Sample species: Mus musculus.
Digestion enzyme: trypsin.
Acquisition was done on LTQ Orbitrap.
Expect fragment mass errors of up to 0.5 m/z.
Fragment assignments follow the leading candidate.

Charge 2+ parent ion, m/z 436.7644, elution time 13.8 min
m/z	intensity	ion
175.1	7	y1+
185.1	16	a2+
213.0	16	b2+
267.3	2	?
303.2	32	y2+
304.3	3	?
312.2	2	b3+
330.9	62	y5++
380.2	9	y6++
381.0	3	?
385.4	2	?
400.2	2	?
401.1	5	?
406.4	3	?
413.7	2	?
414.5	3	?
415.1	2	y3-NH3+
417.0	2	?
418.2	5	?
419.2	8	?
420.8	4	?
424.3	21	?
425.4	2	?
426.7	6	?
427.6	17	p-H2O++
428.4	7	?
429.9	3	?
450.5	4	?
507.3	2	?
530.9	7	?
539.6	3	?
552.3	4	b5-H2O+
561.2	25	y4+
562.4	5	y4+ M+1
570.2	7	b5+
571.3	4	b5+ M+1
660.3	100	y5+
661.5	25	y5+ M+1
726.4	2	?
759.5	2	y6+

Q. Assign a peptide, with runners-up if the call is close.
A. LVVEEKR (99%)